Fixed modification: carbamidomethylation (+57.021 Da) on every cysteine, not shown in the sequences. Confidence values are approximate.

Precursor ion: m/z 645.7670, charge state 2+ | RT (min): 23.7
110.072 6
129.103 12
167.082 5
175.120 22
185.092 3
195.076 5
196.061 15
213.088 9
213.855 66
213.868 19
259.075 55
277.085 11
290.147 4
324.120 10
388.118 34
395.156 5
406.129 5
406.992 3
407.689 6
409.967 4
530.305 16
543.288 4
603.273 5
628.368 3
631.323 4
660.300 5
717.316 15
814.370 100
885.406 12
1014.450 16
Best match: EM[+15.9949]EAPGGPSEDR
Probability: 99%
Modified residues: oxidation on M2
Formula: C50H79N15O23S
Monoisotopic mass: 1289.5194 Da
Cleavages seen: 8 of 11
Protein match: pre-mRNA 3' end processing protein WDR33 (WDR33, Q9C0J8)
Peak assignments:
m/z 175.120: y1 +R
m/z 290.147: y2 +D
m/z 603.273: y5 +PSE
m/z 660.300: y6 +G
m/z 717.316: y7 +G
m/z 814.370: y8 +P
m/z 407.689: y8(2+)
m/z 885.406: y9 +A
m/z 1014.450: y10 +E
m/z 277.085: b2 +EM[+15.9949]
m/z 406.129: b3 +E
m/z 213.088: b2-64
m/z 259.075: b2-18
m/z 388.118: b3-18
m/z 167.082: PS-18 internal
m/z 185.092: PS internal

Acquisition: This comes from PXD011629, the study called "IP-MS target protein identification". Proteins were digested with trypsin. Fragmented using HCD.